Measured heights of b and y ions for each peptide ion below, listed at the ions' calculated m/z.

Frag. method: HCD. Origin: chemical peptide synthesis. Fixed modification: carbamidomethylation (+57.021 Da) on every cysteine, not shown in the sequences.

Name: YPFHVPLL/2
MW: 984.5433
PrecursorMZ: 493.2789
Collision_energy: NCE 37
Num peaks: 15
132.102 57 y1
245.186 27 y2
261.123 14 b2
273.129 9 b4^2
322.663 8 b5^2
342.239 34 y3
371.190 5 b6^2
408.192 8 b3
411.747 1 y7^2
441.307 4 y4
545.251 94 b4
644.319 100 b5
741.372 7 b6
822.487 1 y7
854.456 4 b7

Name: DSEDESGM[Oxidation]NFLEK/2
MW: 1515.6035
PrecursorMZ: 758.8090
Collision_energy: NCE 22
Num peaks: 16
147.113 34 y1
203.066 20 b2
276.155 36 y2
332.109 29 b3
389.239 29 y3
447.136 27 b4
536.308 14 y4
576.178 25 b5
650.351 21 y5
657.780 41 y11^2
663.210 14 b6
797.386 19 y6
854.408 64 y7
941.440 100 y8
1070.482 38 y9
1185.509 49 y10

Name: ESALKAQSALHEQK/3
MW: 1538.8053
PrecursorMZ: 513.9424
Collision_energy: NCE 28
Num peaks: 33
147.113 20 y1
217.082 28 b2
271.140 32 y4^2
275.171 32 y2
288.119 11 b3
327.682 24 y5^2
363.201 10 y6^2
401.203 4 b4
404.214 18 y3
406.717 15 y7^2
408.217 2 b8^2
443.735 2 b9^2
470.746 8 y8^2
506.265 55 y9^2
529.298 1 b5
541.273 81 y4
568.807 11 b11^2
570.312 92 y10^2
626.854 52 y11^2
633.328 27 b12^2
654.357 50 y5
662.373 100 y12^2
697.357 31 b13^2
705.889 57 y13^2
725.394 17 y6
728.394 2 b7
812.426 26 y7
815.426 2 b8
886.463 6 b9
940.485 3 y8
999.547 3 b10
1011.522 9 y9
1139.617 1 y10

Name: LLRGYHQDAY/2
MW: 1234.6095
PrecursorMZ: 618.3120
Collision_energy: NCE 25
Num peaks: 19
182.081 6 y1
227.175 1 b2
253.118 2 y2
368.145 2 y3
370.714 4 b6^2
383.277 2 b3
434.743 22 b7^2
492.257 100 b8^2
496.204 6 y4
527.775 94 b9^2
561.770 1 y9^2
603.361 8 b5
633.263 4 y5
740.420 34 b6
853.348 1 y7
868.479 7 b7
983.506 3 b8
1009.449 3 y8
1054.543 1 b9